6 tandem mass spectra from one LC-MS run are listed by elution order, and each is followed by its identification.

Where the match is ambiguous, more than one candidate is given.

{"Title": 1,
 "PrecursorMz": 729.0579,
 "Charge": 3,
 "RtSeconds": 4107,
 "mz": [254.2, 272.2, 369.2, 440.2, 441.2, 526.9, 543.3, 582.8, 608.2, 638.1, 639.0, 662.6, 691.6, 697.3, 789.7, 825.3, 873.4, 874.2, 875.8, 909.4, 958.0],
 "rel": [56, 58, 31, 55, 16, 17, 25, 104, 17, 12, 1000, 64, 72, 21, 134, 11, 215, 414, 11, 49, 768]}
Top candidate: [+42.0106]-ASAPAPAPATAQAQAAAPHSK[+229.1629]
Estimated probability: 0.90
Cleavages seen: 7 of 20
Protein: Succinate-semialdehyde dehydrogenase, mitochondrial (PAPYR_4398, A0ABQ8UMG2)
Location: 2-22
Ion assignments: 873.4 y(16)^2 | 789.7 y(14)^2 | 582.8 y(16)^3 | 691.6 y(20)^3 | 662.6 y(19)^3 | 272.2 b(3) | 254.2 b(3)-H2O | 440.2 b(5) | 909.4 y(17)^2 | 369.2 b(4) | 697.3 y(4) | 608.2 b(7) | 441.2 b(5) isotope

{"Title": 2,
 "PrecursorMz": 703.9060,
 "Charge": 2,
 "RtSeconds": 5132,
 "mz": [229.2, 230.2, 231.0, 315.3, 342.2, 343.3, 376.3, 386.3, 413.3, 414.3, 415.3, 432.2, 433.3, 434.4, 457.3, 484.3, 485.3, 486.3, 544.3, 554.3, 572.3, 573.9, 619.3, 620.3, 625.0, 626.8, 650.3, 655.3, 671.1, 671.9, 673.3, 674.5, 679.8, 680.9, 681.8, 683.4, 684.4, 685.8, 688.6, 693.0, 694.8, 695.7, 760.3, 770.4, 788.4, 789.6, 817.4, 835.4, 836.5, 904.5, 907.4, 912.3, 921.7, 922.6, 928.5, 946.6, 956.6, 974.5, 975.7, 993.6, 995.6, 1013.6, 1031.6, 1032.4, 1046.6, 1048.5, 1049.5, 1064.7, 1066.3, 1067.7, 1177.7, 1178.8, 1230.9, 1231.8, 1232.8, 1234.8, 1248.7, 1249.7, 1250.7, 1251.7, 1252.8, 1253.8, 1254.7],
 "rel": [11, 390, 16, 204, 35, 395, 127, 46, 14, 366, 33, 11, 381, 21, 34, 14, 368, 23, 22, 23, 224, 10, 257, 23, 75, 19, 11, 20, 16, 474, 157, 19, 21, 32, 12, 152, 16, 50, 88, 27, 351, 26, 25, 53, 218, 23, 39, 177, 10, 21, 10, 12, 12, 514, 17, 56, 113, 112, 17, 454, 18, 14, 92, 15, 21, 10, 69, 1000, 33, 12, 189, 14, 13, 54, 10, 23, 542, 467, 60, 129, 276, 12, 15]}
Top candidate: [+229.1629]-IAASESWGK[+229.1629]
Estimated probability: 0.99
Cleavages seen: 7 of 8
Protein: G domain-containing protein (PAPYR_382, A0ABQ8UYD6)
Location: 58-66
Ion assignments: 1064.7 y(8) | 922.6 y(6) | 993.6 y(7) | 343.3 b(1) | 433.3 y(2) | 485.3 b(3) | 414.3 b(2) | 694.8 precursor-H2O^2 | 619.3 y(3) | 572.3 b(4) | 788.4 b(6) | 315.3 a(1) | 835.4 y(5) | 683.4 b(5)-H2O | 376.3 y(1) | 956.6 b(7)-H2O | 974.5 b(7) | 1031.6 b(8) | 946.6 a(7) | 770.4 b(6)-H2O | 386.3 a(2) | 817.4 y(5)-H2O | 457.3 a(3) | 789.6 b(6) isotope | 486.3 b(3) isotope | 554.3 b(4)-H2O | 620.3 y(3) isotope | 1046.6 y(8)-H2O | 904.5 y(6)-H2O | 434.4 y(2) isotope | 975.7 b(7) isotope | 684.4 b(5)-H2O isotope | 836.5 y(5) isotope

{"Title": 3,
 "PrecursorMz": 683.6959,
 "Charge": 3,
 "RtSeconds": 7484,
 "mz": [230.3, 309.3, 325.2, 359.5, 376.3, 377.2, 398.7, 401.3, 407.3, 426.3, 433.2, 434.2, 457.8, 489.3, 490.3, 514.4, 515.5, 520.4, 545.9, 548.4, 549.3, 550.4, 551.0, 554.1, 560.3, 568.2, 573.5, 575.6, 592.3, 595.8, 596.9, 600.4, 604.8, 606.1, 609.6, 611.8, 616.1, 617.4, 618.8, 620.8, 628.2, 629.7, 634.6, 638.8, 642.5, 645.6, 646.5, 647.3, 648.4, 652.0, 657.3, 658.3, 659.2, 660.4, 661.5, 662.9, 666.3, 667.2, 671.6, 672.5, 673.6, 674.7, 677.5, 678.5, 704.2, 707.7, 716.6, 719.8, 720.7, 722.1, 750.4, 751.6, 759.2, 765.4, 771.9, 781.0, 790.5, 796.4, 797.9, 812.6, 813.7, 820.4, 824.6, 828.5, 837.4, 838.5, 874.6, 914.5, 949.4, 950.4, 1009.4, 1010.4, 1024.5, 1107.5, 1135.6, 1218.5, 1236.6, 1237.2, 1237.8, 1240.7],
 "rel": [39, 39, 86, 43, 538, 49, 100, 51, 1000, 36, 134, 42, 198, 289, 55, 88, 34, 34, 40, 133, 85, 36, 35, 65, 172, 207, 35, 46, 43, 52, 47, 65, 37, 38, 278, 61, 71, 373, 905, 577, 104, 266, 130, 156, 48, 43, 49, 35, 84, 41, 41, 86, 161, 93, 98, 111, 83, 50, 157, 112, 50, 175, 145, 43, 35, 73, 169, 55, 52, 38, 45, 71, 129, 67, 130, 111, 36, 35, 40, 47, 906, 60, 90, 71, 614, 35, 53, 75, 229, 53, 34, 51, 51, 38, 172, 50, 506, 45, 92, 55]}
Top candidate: [+229.1629]-SC[+57.0215]DLDEWTPVQLK[+229.1629]
Estimated probability: 0.99
Cleavages seen: 8 of 12
Protein: Adp-ribosylation factor gtpase-activating protein agd8 (PAPYR_10432, A0ABQ8U608)
Location: 70-82
Ion assignments: 407.3 y(5)^2 | 813.7 y(5) | 618.8 b(8)^2 | 837.4 b(12)^2 | 376.3 y(1) | 1236.6 b(8) | 617.4 y(3) | 489.3 y(2) | 949.4 b(6) | 568.2 b(7)^2 | 457.8 y(6)^2 | 1135.6 b(7) | 716.6 y(4) or b(10)^2 | 771.9 b(11)-H2O^2 | 781.0 b(11)^2 | 658.3 b(9)-H2O^2 | 820.4 b(5) | 490.3 y(2) isotope | 950.4 b(6) isotope | 1218.5 b(8)-H2O | 377.2 y(1) isotope | 592.3 b(3) | 309.3 y(3)^2 | 551.0 y(7)^2

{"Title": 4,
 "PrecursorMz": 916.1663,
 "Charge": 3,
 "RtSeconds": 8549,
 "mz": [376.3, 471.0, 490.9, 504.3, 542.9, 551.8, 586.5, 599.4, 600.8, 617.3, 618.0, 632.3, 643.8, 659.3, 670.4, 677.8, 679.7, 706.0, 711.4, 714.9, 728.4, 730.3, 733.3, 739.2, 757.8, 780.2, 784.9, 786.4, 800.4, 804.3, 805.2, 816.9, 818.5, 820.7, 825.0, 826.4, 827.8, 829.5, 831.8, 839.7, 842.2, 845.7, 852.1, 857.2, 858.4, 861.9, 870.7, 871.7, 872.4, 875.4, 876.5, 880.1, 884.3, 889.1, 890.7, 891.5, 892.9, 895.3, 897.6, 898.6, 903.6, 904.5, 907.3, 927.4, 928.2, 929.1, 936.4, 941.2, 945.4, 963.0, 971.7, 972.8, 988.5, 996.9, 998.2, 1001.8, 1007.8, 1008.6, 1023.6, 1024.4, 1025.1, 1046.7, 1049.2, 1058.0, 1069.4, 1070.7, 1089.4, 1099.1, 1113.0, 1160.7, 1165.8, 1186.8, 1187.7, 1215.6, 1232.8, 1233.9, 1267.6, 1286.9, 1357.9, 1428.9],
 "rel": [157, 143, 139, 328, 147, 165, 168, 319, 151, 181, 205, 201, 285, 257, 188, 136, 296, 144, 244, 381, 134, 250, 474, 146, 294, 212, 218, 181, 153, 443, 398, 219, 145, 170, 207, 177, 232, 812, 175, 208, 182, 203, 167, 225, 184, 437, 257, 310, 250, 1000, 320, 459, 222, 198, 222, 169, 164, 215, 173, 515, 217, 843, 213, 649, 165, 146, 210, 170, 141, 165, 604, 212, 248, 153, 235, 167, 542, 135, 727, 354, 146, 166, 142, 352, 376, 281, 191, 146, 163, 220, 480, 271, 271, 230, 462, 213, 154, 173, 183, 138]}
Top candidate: [+229.1629]-ATLADTQATLAATQATLAATQSELR
Estimated probability: 0.99
Cleavages seen: 13 of 24
Protein: TNF receptor-associated factor 3 (PAPYR_10488, A0ABQ8U9M6)
Location: 571-595
Ion assignments: 875.4 y(8) | 829.5 b(15)^2 | 1023.6 y(20)^2 | 927.4 b(17)-H2O^2 | 1007.8 b(19)^2 | 1165.8 b(22)^2 | 733.3 y(6) | 880.1 b(16)^2 | 804.3 y(7) | 1058.0 b(20)^2 | 504.3 y(4) | 876.5 y(8) isotope | 679.7 b(12)^2 | 988.5 y(9) | 1215.6 b(10) | 1160.7 y(11) | 632.3 y(5) | 1089.4 y(10) | 1357.9 b(12) | 786.4 y(7)-H2O | 1286.9 b(24)^2 or b(11) | 586.5 b(4)

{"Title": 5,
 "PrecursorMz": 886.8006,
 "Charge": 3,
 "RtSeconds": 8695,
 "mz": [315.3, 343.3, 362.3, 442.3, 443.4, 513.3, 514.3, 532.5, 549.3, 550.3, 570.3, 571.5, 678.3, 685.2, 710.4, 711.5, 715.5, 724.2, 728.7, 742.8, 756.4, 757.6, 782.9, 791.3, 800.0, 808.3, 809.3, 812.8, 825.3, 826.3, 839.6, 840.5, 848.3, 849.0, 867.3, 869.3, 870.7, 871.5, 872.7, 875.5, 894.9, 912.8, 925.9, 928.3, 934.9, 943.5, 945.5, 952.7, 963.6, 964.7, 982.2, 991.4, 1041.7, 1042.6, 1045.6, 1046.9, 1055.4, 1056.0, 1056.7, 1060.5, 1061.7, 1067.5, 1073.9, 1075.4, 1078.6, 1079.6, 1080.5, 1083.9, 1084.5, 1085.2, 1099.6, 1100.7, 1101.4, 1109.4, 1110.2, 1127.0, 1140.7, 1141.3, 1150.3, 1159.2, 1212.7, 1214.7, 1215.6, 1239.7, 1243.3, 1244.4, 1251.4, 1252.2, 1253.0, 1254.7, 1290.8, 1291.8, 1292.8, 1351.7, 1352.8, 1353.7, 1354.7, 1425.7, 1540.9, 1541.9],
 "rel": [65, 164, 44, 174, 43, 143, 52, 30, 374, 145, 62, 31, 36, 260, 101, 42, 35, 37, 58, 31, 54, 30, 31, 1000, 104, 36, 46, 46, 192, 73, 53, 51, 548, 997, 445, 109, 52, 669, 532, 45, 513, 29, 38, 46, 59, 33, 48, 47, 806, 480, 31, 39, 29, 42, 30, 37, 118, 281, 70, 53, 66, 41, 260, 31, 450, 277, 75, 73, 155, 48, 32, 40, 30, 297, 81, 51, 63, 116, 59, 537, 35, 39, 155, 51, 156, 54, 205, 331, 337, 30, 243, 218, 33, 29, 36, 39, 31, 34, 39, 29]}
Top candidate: [+229.1629]-LVAGWDGNGLRPDDATLEGIFGR
Estimated probability: 0.99
Cleavages seen: 16 of 22
Ion assignments: 791.3 b(13)^2 or y(7) | 963.6 y(9) | 871.5 b(6) | 848.3 b(14)^2 | 894.9 y(17)^2 | 964.7 y(9) isotope | 1078.6 y(10) | 549.3 y(5) | 1109.4 y(21)^2 | 1056.0 b(18)^2 | 1079.6 y(10) isotope | 1073.9 y(20)^2 | 685.2 b(11)^2 | 1290.8 y(12) | 1291.8 y(12) isotope | 442.3 b(2) | 343.3 b(1) | 1084.5 b(19)^2 | 550.3 y(5) isotope | 513.3 b(3) | 800.0 y(15)-H2O^2 | 710.4 y(20)-H2O^3 or y(20)-NH3^3 | 315.3 a(1) | 1140.7 b(20)^2 | 570.3 b(4) | 756.4 b(5) | 514.3 b(3) isotope | 945.5 y(9)-H2O | 443.4 b(2) isotope | 1042.6 b(8) | 678.3 y(6) | 1212.7 b(10) | 1099.6 b(9) | 571.5 b(4) isotope | 757.6 b(5) isotope | 1351.7 b(11)-NH3

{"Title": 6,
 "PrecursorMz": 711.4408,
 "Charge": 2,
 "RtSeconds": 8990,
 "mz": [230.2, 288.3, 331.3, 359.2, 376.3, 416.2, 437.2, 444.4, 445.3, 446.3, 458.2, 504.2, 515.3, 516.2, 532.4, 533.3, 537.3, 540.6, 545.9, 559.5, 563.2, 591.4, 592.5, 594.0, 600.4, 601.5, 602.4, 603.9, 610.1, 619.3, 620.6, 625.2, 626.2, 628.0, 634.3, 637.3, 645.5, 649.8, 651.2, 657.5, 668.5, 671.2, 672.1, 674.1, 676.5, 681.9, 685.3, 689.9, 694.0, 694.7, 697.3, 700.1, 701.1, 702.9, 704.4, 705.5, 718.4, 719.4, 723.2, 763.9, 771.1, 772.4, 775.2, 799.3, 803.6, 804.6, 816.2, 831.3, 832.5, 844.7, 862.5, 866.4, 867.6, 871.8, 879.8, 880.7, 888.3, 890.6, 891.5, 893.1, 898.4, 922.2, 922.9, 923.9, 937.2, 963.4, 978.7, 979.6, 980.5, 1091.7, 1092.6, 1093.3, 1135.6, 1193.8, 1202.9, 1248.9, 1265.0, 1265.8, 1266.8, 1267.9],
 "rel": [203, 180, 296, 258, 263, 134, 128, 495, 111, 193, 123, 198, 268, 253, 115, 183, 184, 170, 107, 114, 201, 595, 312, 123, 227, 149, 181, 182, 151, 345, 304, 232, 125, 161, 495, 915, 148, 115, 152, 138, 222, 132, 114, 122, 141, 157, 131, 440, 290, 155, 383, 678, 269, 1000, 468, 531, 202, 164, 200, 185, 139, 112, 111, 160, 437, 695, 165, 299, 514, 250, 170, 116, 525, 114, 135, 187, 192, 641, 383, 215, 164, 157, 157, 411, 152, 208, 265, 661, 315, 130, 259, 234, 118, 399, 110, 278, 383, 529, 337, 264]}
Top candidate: [+229.1629]-TLFLVSPFLR
Estimated probability: 0.99
Cleavages seen: 7 of 9
Protein: Phosphoglycerate-bisphosphoglycerate mutase (PAPYR_149, A0ABQ8UUZ8)
Location: 149-158
Ion assignments: 890.6 b(6) | 591.4 b(3) | 444.4 b(2) | 704.4 b(4) | 803.6 b(5) | 891.5 b(6) isotope | 619.3 y(5) | 331.3 b(1) | 515.3 y(4)-NH3 | 978.7 y(8) | 718.4 y(6) | 288.3 y(2) | 676.5 a(4) | 1091.7 y(9) | 532.4 y(4) | 445.3 b(2) isotope

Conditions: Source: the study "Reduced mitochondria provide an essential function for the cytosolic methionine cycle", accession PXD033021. The specimen is from Paratrimastix pyriformis. For digestion, trypsin was used. Instrument: Orbitrap Fusion, CID. Fragments were measured at unit resolution, so match them within 0.5 m/z.